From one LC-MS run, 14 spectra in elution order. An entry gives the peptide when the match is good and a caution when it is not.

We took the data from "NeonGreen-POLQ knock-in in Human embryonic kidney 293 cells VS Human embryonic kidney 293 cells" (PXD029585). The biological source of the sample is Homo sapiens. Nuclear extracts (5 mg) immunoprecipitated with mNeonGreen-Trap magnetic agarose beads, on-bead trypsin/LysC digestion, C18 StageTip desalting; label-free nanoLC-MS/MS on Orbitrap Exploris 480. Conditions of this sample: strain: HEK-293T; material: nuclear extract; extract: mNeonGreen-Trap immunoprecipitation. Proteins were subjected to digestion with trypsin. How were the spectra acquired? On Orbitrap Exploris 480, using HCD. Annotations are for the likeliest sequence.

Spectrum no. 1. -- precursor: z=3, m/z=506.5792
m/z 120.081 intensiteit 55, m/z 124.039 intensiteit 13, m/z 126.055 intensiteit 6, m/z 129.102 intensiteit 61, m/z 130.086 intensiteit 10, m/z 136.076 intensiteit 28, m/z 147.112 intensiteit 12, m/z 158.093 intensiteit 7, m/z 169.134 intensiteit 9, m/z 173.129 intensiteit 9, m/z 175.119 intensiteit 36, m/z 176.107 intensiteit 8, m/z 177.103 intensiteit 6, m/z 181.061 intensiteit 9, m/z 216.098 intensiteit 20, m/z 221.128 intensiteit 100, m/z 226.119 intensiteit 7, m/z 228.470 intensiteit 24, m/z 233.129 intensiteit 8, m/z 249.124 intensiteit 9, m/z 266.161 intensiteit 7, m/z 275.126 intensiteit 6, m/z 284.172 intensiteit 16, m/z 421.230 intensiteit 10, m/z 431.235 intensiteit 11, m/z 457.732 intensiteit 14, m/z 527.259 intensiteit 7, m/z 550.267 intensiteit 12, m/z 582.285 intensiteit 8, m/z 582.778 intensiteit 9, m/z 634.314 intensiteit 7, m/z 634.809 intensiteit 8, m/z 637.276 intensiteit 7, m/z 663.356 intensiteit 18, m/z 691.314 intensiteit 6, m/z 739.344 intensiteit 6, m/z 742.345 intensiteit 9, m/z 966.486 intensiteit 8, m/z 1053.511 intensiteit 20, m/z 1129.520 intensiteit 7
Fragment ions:
y1 +K 147.112
y2 +H 284.172
y3 +H 421.230
y4 +E 550.267
y5 +L 663.356
y8 +CSL 966.486
y9 +S 1053.511
y9^2+ 527.259
y11^2+ +SQ 634.809
b2 +TF 249.124
y1-18 129.102
y1-17 130.086
y2-18 266.161
y10-18^2+ 582.285
y10-17^2+ 582.778
a2 221.128
SQ internal 216.098
HH internal 275.126
imm. F 120.081
Putative IDs:
1) TFSQSCSLLEHHK with an M+1 precursor - 0.99
Calculated monoisotopic mass: 1515.7140 Da
Residues the ladder does not order: T1-F2, S3-Q4, C6-L8

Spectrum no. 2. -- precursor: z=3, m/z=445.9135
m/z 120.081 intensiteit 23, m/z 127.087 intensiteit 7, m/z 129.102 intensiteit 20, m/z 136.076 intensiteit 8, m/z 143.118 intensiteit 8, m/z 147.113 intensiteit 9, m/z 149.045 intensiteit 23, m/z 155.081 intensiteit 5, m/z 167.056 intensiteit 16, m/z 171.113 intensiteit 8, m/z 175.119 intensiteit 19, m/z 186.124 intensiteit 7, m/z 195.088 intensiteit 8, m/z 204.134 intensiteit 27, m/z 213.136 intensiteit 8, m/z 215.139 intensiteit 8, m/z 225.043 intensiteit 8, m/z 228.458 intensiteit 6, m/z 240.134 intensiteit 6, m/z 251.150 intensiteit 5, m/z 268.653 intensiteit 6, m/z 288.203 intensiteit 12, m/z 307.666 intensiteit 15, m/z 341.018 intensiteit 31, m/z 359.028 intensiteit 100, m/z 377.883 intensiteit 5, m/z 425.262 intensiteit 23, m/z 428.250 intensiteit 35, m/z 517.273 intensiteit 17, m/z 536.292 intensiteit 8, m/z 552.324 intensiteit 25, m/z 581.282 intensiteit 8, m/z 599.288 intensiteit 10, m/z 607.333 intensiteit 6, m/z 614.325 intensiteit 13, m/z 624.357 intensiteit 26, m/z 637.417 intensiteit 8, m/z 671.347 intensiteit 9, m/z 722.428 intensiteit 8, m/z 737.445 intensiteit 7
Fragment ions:
y1 +R 175.119
y2 +L 288.203
y3 +H 425.262
y3^2+ 213.136
y5 +AQ 624.357
y6 +L 737.445
y10^3+ 377.883
b6 599.288
y4-17 536.292
y4-17^2+ 268.653
y5-17 607.333
b6-18 581.282
imm. F 120.081
Putative IDs:
1) FGHGSLLAQHLR - 0.85
Calculated monoisotopic mass: 1334.7208 Da
Mass error: -1.6 ppm
Residues the ladder does not order: F1-G2, H3-L6, A8-Q9

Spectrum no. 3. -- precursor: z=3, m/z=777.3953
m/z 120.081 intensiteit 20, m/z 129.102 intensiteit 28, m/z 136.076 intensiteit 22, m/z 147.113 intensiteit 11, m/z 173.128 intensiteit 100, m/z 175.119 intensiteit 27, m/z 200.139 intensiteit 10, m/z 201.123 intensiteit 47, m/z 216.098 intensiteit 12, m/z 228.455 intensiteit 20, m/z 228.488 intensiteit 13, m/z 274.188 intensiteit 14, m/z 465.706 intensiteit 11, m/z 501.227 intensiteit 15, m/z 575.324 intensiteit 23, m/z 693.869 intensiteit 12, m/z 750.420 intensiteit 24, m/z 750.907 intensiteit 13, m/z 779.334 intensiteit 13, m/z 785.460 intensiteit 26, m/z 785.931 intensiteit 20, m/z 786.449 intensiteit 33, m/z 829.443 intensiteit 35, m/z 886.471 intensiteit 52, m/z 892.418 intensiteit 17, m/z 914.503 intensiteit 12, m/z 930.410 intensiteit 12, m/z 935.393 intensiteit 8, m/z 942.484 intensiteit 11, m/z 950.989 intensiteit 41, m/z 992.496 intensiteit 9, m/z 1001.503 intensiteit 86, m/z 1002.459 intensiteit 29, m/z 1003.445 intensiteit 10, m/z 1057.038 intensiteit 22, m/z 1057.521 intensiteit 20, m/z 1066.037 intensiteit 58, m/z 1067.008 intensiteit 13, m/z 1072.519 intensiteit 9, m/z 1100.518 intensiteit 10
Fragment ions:
y1 +K 147.113
y5 575.324
y7 +PL 785.460
y8 +E 914.503
b9 930.410
b9^2+ 465.706
b10^2+ +A 501.227
b11 +V 1100.518
y1-18 129.102
a3 200.139
a11 1072.519
Putative IDs:
1) AGVRQGCEEAVSQVEPLPSLMK with an M+2 precursor - 0.90
Calculated monoisotopic mass: 2327.1614 Da
Residues the ladder does not order: A1-E9, S12-V14, P16-L17, P18-M21

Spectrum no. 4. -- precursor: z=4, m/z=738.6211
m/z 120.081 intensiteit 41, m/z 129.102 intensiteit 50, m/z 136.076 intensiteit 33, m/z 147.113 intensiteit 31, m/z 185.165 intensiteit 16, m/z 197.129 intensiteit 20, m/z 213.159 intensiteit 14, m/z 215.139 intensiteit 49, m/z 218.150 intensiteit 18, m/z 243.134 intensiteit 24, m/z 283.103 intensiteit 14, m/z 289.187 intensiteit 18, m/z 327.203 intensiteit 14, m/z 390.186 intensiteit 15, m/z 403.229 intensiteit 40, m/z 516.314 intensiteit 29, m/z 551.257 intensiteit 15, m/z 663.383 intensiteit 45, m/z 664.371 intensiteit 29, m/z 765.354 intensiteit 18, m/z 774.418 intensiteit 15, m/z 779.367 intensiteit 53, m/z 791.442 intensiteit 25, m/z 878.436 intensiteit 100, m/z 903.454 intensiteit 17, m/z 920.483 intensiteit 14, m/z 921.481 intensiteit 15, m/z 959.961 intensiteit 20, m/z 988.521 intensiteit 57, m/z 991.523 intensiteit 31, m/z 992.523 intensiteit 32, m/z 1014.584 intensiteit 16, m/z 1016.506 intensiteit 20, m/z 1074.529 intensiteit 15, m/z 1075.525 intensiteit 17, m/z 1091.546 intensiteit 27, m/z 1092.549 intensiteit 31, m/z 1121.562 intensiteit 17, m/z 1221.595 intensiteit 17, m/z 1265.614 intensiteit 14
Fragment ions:
y1 +K 147.113
y17^2+ 959.961
y18^2+ +I 1016.506
b2 +EI 243.134
y1-18 129.102
a2 215.139
imm. Y 136.076
Putative IDs:
1) EIENGVYLINGQVKDEDCDLLEGQKK with an M+2 precursor - 0.60

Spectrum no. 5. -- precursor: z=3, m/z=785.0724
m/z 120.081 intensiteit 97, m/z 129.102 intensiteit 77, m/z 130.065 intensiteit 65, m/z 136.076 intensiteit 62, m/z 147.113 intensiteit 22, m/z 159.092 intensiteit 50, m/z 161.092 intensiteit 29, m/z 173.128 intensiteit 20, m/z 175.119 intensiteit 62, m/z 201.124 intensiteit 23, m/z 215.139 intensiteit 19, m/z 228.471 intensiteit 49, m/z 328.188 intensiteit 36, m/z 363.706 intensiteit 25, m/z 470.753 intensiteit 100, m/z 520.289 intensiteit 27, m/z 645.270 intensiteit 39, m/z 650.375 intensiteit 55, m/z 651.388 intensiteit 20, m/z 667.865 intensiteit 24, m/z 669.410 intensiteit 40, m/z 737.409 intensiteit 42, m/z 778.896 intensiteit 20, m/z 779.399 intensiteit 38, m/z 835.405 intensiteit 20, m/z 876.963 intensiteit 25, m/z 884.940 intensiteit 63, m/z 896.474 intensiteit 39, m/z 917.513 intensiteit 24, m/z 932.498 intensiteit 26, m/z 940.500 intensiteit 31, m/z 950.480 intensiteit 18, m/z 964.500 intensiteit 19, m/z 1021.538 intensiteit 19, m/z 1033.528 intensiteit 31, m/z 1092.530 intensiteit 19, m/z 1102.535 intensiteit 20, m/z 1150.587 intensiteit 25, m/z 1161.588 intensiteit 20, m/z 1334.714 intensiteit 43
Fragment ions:
y1 +R 175.119
y8 896.474
y9 +H 1033.528
y10 +Q 1161.588
imm. F 120.081
imm. W 159.092
Putative IDs:
1) QPFTSAWFLLQHAQNTHGLR with an M+1 precursor - 0.60

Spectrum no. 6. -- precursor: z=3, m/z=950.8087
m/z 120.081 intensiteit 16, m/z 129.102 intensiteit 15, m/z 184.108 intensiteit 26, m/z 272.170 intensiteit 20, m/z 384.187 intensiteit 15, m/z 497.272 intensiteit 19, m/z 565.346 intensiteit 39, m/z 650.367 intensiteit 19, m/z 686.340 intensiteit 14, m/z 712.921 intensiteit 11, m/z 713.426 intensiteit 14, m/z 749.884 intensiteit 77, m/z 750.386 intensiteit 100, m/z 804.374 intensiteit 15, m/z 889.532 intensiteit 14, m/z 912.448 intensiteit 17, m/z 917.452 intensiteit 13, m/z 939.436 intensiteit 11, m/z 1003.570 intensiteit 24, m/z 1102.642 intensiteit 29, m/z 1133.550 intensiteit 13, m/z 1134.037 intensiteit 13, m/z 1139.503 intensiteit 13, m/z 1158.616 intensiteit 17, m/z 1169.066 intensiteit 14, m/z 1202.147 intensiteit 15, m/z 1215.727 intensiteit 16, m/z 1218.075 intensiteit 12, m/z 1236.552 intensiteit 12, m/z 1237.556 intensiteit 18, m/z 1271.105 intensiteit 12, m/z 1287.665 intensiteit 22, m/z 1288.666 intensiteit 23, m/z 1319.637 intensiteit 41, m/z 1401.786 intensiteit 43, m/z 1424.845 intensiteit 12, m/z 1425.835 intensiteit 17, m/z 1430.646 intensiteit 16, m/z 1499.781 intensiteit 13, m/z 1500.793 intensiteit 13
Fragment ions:
y7 804.374
y8 +I 917.452
y10 +LQ 1158.616
y11 +E 1287.665
y1-18 129.102
imm. F 120.081
y11 13C 1288.666
Putative IDs:
1) SALFSESQKAVELGDELQIDAIDDQK with an M+1 precursor - 0.60

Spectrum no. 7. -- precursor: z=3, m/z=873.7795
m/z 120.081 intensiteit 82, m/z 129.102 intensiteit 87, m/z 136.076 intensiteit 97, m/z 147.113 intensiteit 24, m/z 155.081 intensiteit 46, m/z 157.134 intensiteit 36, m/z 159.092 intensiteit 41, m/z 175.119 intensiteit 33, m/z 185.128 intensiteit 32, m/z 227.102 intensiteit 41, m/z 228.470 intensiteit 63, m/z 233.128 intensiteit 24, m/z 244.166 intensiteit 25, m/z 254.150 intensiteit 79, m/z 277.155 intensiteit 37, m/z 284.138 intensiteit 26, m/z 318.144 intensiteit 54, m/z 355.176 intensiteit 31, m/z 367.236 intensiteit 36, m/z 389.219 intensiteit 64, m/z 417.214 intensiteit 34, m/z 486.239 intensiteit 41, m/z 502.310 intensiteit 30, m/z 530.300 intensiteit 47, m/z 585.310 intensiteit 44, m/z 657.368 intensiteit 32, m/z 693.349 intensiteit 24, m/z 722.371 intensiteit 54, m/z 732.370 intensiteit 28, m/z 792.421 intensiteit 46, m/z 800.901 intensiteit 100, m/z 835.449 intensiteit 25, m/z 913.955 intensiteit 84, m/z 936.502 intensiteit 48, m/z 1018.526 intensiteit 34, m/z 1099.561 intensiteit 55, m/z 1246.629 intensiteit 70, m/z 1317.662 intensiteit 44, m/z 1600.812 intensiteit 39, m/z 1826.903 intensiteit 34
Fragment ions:
y4 486.239
y5 +V 585.310
y6 +H 722.371
y7 +L 835.449
y8 +T 936.502
y9 +Y 1099.561
y10 +F 1246.629
y11 +A 1317.662
y13 +PW 1600.812
y13^2+ 800.901
y15 +PE 1826.903
y15^2+ 913.955
b3 +YPG 318.144
b4 +V 417.214
b5 +I 530.300
b6 +Y 693.349
b7 +V 792.421
b9 +PE 1018.526
a2 233.128
a4 389.219
PG internal 155.081
PE internal 227.102
PGV internal 254.150
IY internal 277.155
PW internal 284.138
PWA internal 355.176
PGVI internal 367.236
imm. F 120.081
imm. Y 136.076
imm. W 159.092
Putative IDs:
1) YPGVIYVPEPWAFYTLHVSSRH with an M+1 precursor - 0.99
Calculated monoisotopic mass: 2617.3118 Da
Residues the ladder does not order: Y1-G3, P8-E9, P10-W11, S19-H22

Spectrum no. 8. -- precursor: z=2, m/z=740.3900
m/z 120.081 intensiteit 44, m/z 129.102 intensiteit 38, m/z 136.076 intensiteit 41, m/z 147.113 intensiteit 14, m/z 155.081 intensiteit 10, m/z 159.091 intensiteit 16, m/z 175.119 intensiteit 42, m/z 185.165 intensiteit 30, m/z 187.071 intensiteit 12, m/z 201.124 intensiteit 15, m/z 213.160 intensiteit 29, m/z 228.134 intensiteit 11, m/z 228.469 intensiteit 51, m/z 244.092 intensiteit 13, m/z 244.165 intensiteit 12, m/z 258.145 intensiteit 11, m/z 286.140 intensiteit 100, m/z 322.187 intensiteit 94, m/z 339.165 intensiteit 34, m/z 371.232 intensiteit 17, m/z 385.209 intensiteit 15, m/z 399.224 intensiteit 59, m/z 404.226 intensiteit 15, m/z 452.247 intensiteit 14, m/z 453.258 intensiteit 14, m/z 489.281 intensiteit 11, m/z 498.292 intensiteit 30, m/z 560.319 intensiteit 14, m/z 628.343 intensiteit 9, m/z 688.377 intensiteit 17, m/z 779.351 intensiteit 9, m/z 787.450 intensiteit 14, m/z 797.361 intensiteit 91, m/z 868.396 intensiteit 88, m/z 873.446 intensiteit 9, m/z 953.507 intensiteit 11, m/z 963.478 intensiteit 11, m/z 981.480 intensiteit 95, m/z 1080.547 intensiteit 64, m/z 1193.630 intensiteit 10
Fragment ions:
y1 +R 175.119
y2 +F 322.187
y7 797.361
y8 +A 868.396
y9 +L 981.480
y10 +V 1080.547
y11 +I 1193.630
b2 +AD 187.071
b3 +V 286.140
b4 +I 399.224
b5 +V 498.292
y7-18 779.351
y9-18 963.478
a3 258.145
VI-28 internal 185.165
TV internal 201.124
VI internal 213.160
imm. F 120.081
Putative IDs:
1) ADVIVLAGTVCDFR with an M+1 precursor - 0.99
Calculated monoisotopic mass: 1477.7599 Da
Residues the ladder does not order: A1-D2, G8-D12

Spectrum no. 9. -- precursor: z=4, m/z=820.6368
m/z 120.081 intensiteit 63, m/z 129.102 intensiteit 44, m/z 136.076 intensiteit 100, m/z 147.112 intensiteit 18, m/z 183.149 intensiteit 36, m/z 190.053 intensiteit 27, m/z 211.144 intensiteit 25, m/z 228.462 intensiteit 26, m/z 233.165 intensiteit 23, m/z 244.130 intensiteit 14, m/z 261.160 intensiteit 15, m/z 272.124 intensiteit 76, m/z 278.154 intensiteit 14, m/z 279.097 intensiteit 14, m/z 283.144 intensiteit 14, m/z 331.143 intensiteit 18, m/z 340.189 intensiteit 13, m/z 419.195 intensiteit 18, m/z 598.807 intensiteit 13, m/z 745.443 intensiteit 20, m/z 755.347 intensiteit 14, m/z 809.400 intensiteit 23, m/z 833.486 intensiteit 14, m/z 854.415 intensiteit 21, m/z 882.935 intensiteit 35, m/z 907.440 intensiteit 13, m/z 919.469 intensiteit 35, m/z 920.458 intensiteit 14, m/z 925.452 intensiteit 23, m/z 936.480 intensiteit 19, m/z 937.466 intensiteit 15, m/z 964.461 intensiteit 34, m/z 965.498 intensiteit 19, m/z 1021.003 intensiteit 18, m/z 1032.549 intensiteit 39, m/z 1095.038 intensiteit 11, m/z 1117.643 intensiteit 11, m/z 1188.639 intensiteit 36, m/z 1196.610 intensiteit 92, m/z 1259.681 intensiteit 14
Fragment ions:
y1 +K 147.112
y10 1196.610
y10^2+ 598.807
y16^2+ 937.466
b7 755.347
b8 +V 854.415
b9 +A 925.452
y1-18 129.102
y8-17 919.469
b8-17^2+ 419.195
b9-18 907.440
IP-28 internal 183.149
IP internal 211.144
YD internal 279.097
LCN internal 331.143
imm. F 120.081
imm. Y 136.076
Putative IDs:
1) ENGFHGLVAYDSDYALCNIPYYFSAHALK with an M+1 precursor - 0.90
Calculated monoisotopic mass: 3277.5179 Da
Residues the ladder does not order: E1-L7, Y10-D13, Y14-I19, P20-L28

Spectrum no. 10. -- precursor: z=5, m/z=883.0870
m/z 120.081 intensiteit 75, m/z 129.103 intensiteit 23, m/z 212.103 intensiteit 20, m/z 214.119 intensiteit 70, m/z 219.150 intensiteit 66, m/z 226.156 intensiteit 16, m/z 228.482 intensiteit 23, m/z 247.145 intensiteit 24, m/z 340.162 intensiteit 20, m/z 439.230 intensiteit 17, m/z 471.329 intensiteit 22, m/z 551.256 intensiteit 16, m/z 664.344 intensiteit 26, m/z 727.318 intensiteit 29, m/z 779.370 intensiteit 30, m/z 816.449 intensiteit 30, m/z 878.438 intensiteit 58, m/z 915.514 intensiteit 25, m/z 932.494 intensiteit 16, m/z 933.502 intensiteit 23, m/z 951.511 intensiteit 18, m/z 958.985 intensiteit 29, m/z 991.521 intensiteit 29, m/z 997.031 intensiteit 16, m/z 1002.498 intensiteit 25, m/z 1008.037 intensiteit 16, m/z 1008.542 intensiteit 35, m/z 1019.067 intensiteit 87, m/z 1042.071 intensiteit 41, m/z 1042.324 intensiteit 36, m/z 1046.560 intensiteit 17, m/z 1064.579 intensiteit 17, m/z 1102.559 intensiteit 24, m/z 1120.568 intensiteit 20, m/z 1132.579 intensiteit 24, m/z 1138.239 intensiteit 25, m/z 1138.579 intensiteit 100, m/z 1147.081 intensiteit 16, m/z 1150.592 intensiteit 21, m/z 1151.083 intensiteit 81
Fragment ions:
y4 471.329
y7 +SEE 816.449
y8 +V 915.514
y18^2+ 1019.067
b2 +VF 247.145
y1-18 129.103
b17-18^2+ 1008.542
a2 219.150
PNQ internal 340.162
PNQV internal 439.230
imm. F 120.081
Putative IDs:
1) VFPNQVLKPFLEDSKYQNLLPLFVGHNMLLVSEEPKVK with an M+1 precursor - 0.55

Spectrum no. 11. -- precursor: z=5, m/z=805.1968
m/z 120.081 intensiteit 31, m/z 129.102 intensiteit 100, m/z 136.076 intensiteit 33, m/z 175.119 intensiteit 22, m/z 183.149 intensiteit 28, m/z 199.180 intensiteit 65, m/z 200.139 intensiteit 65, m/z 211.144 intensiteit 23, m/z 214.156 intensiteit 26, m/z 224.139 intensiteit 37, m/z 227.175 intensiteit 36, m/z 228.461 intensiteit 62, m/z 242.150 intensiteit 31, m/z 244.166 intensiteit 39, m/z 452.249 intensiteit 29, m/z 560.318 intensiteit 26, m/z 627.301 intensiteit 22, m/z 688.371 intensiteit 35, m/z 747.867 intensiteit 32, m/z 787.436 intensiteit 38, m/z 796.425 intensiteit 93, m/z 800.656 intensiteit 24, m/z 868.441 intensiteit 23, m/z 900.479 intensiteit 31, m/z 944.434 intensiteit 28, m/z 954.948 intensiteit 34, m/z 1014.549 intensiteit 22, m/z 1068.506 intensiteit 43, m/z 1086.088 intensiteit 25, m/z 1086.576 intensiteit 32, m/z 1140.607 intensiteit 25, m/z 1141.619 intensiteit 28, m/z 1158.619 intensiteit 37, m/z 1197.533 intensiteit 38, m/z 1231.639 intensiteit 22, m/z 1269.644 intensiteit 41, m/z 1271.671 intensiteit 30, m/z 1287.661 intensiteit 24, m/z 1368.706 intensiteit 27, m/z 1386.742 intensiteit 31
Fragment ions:
y8 1068.506
y9 +E 1197.533
y16^2+ 954.948
b2 +II 227.175
b11 1231.639
y1-18 129.102
a2 199.180
imm. Y 136.076
Putative IDs:
1) IIPTLEEGLQLPSPTATSQLPLESDAVECLNYQHYK plus an aluminium ion in place of three protons (+23.958 Da), site not determined - 0.40

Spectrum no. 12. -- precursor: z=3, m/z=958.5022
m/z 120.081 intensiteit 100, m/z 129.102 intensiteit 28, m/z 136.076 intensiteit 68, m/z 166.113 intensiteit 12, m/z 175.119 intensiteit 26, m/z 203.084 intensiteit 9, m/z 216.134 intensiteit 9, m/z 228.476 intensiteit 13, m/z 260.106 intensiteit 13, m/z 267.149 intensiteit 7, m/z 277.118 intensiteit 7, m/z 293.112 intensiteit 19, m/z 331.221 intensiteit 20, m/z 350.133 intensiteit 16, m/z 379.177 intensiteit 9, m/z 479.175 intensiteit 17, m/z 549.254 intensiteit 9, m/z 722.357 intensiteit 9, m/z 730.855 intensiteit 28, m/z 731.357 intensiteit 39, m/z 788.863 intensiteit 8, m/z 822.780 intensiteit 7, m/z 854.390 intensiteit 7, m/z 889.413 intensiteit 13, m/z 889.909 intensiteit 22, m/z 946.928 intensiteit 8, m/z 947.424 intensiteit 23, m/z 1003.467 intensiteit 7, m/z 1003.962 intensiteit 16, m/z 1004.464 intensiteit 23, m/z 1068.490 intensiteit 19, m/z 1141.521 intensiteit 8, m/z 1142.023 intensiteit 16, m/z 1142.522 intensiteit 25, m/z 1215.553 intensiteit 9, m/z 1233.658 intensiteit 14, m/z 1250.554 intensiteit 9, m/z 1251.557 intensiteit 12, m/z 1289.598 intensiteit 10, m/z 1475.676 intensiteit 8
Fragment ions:
y24^2+ 1233.658
b2 +MA 203.084
b3 +G 260.106
y1-18 129.102
imm. F 120.081
Putative IDs:
1) MAGFPPLVAEDIMLKEGLGASEAVADIK with an M+1 precursor - 0.50

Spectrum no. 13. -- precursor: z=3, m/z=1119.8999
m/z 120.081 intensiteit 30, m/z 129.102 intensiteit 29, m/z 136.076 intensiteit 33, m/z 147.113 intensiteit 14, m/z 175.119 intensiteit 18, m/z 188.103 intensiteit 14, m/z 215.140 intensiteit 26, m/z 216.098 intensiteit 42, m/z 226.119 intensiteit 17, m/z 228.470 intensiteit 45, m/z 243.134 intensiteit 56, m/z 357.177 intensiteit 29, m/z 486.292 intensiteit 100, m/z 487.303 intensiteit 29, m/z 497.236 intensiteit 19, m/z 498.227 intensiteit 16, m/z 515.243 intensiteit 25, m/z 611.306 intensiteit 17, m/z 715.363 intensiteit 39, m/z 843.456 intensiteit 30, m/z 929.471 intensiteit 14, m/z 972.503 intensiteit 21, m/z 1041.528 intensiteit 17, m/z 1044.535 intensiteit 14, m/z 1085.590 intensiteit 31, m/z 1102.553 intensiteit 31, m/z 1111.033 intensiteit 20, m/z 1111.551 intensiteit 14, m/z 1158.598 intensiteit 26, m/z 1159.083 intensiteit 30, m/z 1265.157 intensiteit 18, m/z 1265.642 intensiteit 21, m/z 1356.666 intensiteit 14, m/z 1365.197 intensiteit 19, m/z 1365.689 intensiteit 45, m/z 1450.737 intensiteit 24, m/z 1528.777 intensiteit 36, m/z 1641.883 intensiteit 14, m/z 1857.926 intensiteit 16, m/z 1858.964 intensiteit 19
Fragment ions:
y1 +K 147.113
y4 +PLE 486.292
y7 +GGD 715.363
y8 +K 843.456
y9 +E 972.503
y10 +L 1085.590
y14 1528.777
y15 +I 1641.883
y17 +SE 1857.926
y17^2+ 929.471
y21^2+ 1158.598
y23^2+ +NV 1265.157
y25^2+ +EA 1365.197
b2 +LE 243.134
b3 +N 357.177
b5 +TG 515.243
b10 1041.528
y1-18 129.102
y25-17^2+ 1356.666
b5-18 497.236
b5-17 498.227
b6-17 611.306
a2 215.140
NT-28 internal 188.103
NT internal 216.098
y25^2+ 13C 1365.689
Putative IDs:
1) LENTGIEANVLCLESEISENILEKGGDPLEK with an M+1 precursor - 0.98
Calculated monoisotopic mass: 3355.6705 Da
Residues the ladder does not order: L1-E2, T4-G5, E7-A8, N9-V10, L11-E14, S15-E16, S18-I21, G25-D27, P28-E30

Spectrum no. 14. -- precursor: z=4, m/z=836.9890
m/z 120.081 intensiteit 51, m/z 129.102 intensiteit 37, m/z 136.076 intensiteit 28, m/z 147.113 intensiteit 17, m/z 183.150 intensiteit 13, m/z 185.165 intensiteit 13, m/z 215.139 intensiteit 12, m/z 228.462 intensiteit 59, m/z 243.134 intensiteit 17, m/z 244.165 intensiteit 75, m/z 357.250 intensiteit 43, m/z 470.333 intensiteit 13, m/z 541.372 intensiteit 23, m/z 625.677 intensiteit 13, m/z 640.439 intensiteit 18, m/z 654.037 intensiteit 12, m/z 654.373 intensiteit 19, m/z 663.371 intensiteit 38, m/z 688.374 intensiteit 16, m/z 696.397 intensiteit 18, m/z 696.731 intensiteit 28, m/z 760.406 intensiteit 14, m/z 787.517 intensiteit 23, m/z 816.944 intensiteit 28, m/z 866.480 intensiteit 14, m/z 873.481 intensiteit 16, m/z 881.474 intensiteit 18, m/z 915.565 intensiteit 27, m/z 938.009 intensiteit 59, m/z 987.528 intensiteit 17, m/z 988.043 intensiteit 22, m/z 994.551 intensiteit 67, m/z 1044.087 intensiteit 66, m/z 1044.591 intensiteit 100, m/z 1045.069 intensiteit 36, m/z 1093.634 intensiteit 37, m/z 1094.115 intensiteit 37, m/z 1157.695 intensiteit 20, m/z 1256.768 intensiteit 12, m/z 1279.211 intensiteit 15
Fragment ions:
y1 +K 147.113
y2 +P 244.165
y3 +L 357.250
y4 +I 470.333
y5 +A 541.372
y6 +V 640.439
y7 +F 787.517
y8 +Q 915.565
y10 +LE 1157.695
y11 +V 1256.768
b12^2+ 760.406
b13^2+ +I 816.944
b14^2+ +L 873.481
b15^2+ +E 938.009
b15^3+ 625.677
b16^2+ +L 994.551
b16^3+ 663.371
b17^2+ +V 1044.087
b17^3+ 696.397
b18^2+ +V 1093.634
y1-18 129.102
LE-28 internal 215.139
LE internal 243.134
imm. F 120.081
b17^3+ 13C 696.731
b17^2+ 13C 1044.591
Putative IDs:
1) LWLRPETHTKEQILELVVLEQFVAILPK with an M+2 precursor - 0.99
Calculated monoisotopic mass: 3341.9115 Da
Residues the ladder does not order: L1-Q12, L19-E20